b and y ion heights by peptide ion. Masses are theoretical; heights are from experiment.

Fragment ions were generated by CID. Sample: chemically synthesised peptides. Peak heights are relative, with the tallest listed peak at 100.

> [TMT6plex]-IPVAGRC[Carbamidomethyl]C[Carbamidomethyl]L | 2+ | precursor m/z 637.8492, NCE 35
343.254  39 [b1]
412.271  3 [b6(2+)]
452.163  1 [y3]
466.726  2 [y8(2+)]
492.287  2 [b7(2+)]
539.375  4 [b3]
572.302  3 [b8(2+)]
610.413  4 [b4]
665.286  2 [y5]
667.434  1 [b5]
736.323  4 [y6]
835.391  2 [y7]
932.444  100 [y8]

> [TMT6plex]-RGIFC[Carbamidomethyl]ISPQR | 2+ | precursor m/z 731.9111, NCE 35
303.178  4 [y2]
386.271  30 [b1]
400.230  27 [y3]
432.242  5 [b5(2+)]
443.293  8 [b2]
487.262  20 [y4]
488.784  5 [b6(2+)]
510.768  8 [y8(2+)]
532.300  10 [b7(2+)]
539.279  4 [y9(2+)]
556.377  10 [b3]
580.826  8 [b8(2+)]
600.346  13 [y5]
644.855  57 [b9(2+)]
703.445  48 [b4]
760.377  5 [y6]
863.476  5 [b5]
907.445  16 [y7]
976.560  16 [b6]
1020.530  10 [y8]
1063.592  29 [b7]
1077.551  100 [y9]
1288.703  82 [b9]

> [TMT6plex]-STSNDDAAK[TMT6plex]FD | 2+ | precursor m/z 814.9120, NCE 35
317.202  7 [b1]
390.726  4 [y5(2+)]
418.250  5 [b2]
505.282  4 [b3]
505.753  1 [y7(2+)]
562.775  3 [y8(2+)]
619.325  10 [b4]
638.371  14 [y3]
656.815  3 [y10(2+)]
674.859  100 [b9(2+)]
709.408  13 [y4]
734.352  90 [b5]
748.393  89 [b10(2+)]
780.445  70 [y5]
849.379  83 [b6]
895.472  44 [y6]
920.416  5 [b7]
991.453  11 [b8]
1010.499  13 [y7]
1124.542  8 [y8]
1211.574  8 [y9]
1312.622  8 [y10]

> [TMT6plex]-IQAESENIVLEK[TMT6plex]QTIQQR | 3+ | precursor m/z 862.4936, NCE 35
303.178  4 [y2]
343.254  27 [b1]
431.236  16 [y3]
471.313  29 [b2]
542.350  20 [b3]
544.320  16 [y4]
565.846  62 [y7(2+)]
630.367  18 [y8(2+)]
645.368  24 [y5]
671.393  51 [b4]
686.909  36 [y9(2+)]
736.443  33 [y10(2+)]
758.425  18 [b5]
773.426  27 [y6]
792.985  16 [y11(2+)]
850.007  22 [y12(2+)]
887.467  29 [b6]
907.027  29 [b12(2+)]
914.528  11 [y13(2+)]
958.044  73 [y14(2+)]
971.057  49 [b13(2+)]
1001.510  64 [b7]
1021.580  42 [b14(2+)]
1022.565  38 [y15(2+)]
1058.084  60 [y16(2+)]
1078.122  44 [b15(2+)]
1114.594  100 [b8]
1122.113  93 [y17(2+)]
1130.684  27 [y7]
1142.152  40 [b16(2+)]
1206.181  58 [b17(2+)]
1213.663  56 [b9]
1259.727  27 [y8]
1326.747  11 [b10]
1372.811  27 [y9]
1455.789  18 [b11]
1471.879  16 [y10]

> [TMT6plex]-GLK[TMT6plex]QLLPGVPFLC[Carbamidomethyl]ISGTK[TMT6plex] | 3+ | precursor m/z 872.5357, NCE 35
367.734  2 [y5(2+)]
376.276  19 [y1]
379.270  2 [b3(2+)]
400.276  1 [b2]
443.300  14 [b4(2+)]
447.749  3 [y6(2+)]
477.323  6 [y2]
499.842  36 [b5(2+)]
504.291  5 [y7(2+)]
534.345  22 [y3]
556.384  80 [b6(2+)]
577.826  6 [y8(2+)]
604.910  3 [b7(2+)]
621.377  47 [y4]
626.352  40 [y9(2+)]
633.421  49 [b8(2+)]
675.886  2 [y10(2+)]
682.955  100 [b9(2+)]
704.397  6 [y11(2+)]
731.482  6 [b10(2+)]
734.461  29 [y5]
752.923  28 [y12(2+)]
757.534  5 [b3]
805.016  24 [b11(2+)]
809.465  9 [y13(2+)]
861.558  22 [b12(2+)]
866.007  3 [y14(2+)]
885.592  3 [b4]
894.492  27 [y6]
930.037  2 [y15(2+)]
941.573  35 [b13(2+)]
998.676  29 [b5]
1007.576  10 [y7]
1041.631  21 [b15(2+)]
1108.666  2 [y16(2+)]
1111.760  40 [b6]
1120.666  9 [b17(2+)]
1154.644  5 [y8]
1165.208  2 [y17(2+)]
1251.697  76 [y9]
1265.835  2 [b8]
1350.765  2 [y10]
1364.903  35 [b9]
1407.787  2 [y11]
1504.839  26 [y12]
1617.924  2 [y13]
1722.108  1 [b12]

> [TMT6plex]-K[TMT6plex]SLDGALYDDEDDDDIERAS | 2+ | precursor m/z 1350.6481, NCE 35
575.315  16 [y5]
587.428  9 [b1]
674.460  7 [b2]
690.342  20 [y6]
787.544  5 [b3]
805.369  17 [y7]
902.571  100 [b4]
920.396  23 [y8]
959.593  1 [b5]
1013.922  1 [y18(2+)]
1030.630  6 [b6]
1035.422  5 [y9]
1063.494  3 [b15(2+)]
1120.036  2 [b16(2+)]
1143.714  9 [b7]
1164.465  31 [y10]
1262.608  6 [b18(2+)]
1279.492  48 [y11]
1298.127  14 [b19(2+)]
1306.777  13 [b8]
1394.519  2 [y12]
1421.804  40 [b9]
1536.831  27 [b10]
1557.582  5 [y13]
1665.874  2 [b11]
1670.666  2 [y14]
1741.703  1 [y15]
1780.901  22 [b12]
1798.725  50 [y16]
1895.927  17 [b13]
1913.752  2 [y17]

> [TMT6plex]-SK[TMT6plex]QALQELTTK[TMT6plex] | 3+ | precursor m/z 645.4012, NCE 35
289.689  1 [y3(2+)]
317.202  1 [b1]
337.734  3 [b2(2+)]
376.276  25 [y1]
401.763  8 [b3(2+)]
437.282  24 [b4(2+)]
474.782  3 [y6(2+)]
477.323  21 [y2]
493.824  27 [b5(2+)]
531.324  3 [y7(2+)]
557.853  68 [b6(2+)]
566.842  8 [y8(2+)]
578.371  52 [y3]
622.374  100 [b7(2+)]
630.872  13 [y9(2+)]
674.460  3 [b2]
678.916  49 [b8(2+)]
691.455  31 [y4]
729.440  37 [b9(2+)]
779.964  9 [b10(2+)]
802.519  7 [b3]
809.501  4 [y10(2+)]
820.498  18 [y5]
873.556  3 [b4]
948.556  12 [y6]
986.640  12 [b5]
1061.640  5 [y7]
1114.698  4 [b6]
1132.677  14 [y8]
1243.741  1 [b7]

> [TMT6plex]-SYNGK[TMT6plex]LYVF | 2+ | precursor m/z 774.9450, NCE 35
317.202  3 [b1]
480.266  3 [b2]
504.798  14 [b5(2+)]
561.340  29 [b6(2+)]
594.308  4 [b3]
642.871  100 [b7(2+)]
651.330  2 [b4]
692.405  92 [b8(2+)]
955.581  4 [y6]
1008.588  2 [b5]
1069.624  4 [y7]
1121.672  1 [b6]
1232.688  4 [y8]

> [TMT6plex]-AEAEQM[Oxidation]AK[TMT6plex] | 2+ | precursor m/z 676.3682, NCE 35
301.207  33 [b1]
376.276  42 [y1]
430.250  81 [b2]
447.313  38 [y2]
501.287  23 [b3]
594.348  22 [y3]
630.330  100 [b4]
722.407  38 [y4]
758.388  34 [b5]
851.449  25 [y5]
905.424  24 [b6]
922.487  43 [y6]
976.461  29 [b7]
1051.529  32 [y7]

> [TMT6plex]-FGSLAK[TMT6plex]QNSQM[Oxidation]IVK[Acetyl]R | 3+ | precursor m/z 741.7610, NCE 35
345.224  6 [y2]
377.239  12 [b1]
434.260  5 [b2]
444.293  7 [y3]
460.255  1 [y7(2+)]
521.292  8 [b3]
531.839  30 [b6(2+)]
557.377  11 [y4]
581.306  4 [y9(2+)]
595.869  30 [b7(2+)]
634.376  10 [b4]
652.890  31 [b8(2+)]
696.406  27 [b9(2+)]
704.412  8 [y5]
705.413  19 [b5]
759.935  32 [y10(2+)]
795.453  13 [y11(2+)]
832.471  9 [y6]
833.953  18 [b11(2+)]
851.995  6 [y12(2+)]
890.495  33 [b12(2+)]
895.511  6 [y13(2+)]
919.503  8 [y7]
924.022  37 [y14(2+)]
940.029  35 [b13(2+)]
1025.082  32 [b14(2+)]
1033.546  100 [y8]
1062.671  2 [b6]
1161.604  5 [y9]
1190.730  1 [b7]

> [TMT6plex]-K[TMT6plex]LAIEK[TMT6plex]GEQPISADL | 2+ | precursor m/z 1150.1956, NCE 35
587.428  7 [b1]
615.335  3 [y6]
700.512  5 [b2]
714.481  3 [b7(2+)]
743.393  1 [y7]
764.925  3 [y12(2+)]
771.549  5 [b3]
779.003  17 [b8(2+)]
843.032  44 [b9(2+)]
856.985  1 [y14(2+)]
884.633  5 [b4]
891.558  5 [b10(2+)]
948.100  30 [b11(2+)]
991.616  13 [b12(2+)]
1013.676  13 [b5]
1027.135  12 [b13(2+)]
1084.648  100 [b14(2+)]
1286.715  6 [y10]
1370.934  4 [b6]
1415.758  3 [y11]
1528.842  3 [y12]
1556.998  6 [b8]
1599.879  3 [y13]
1685.057  8 [b9]
1712.963  4 [y14]

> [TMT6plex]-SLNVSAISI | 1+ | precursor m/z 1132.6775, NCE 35
430.286  2 [b2]
490.287  1 [y5]
544.329  11 [b3]
643.398  18 [b4]
730.430  17 [b5]
801.467  53 [b6]
914.551  100 [b7]
1001.583  47 [b8]

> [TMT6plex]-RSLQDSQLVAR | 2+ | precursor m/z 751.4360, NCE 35
345.224  1 [y3]
386.271  4 [b1]
415.240  4 [b5(2+)]
458.309  3 [y4]
473.303  2 [b2]
522.785  5 [b7(2+)]
558.804  1 [y10(2+)]
579.327  12 [b8(2+)]
586.367  6 [y5]
628.862  12 [b9(2+)]
664.380  13 [b10(2+)]
673.399  100 [y6]
714.446  6 [b4]
788.426  4 [y7]
829.473  73 [b5]
916.485  2 [y8]
1029.569  5 [y9]
1044.564  2 [b7]
1116.601  12 [y10]
1157.648  3 [b8]
1256.716  3 [b9]
1327.753  14 [b10]

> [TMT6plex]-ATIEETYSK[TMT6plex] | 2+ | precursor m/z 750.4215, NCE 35
301.207  39 [b1]
376.276  29 [y1]
402.255  53 [b2]
463.308  54 [y2]
515.339  43 [b3]
600.321  3 [y8(2+)]
626.371  53 [y3]
644.382  94 [b4]
727.419  96 [y4]
773.424  68 [b5]
856.461  92 [y5]
874.472  42 [b6]
985.504  100 [y6]
1037.535  28 [b7]
1098.588  50 [y7]
1124.567  23 [b8]
1199.636  77 [y8]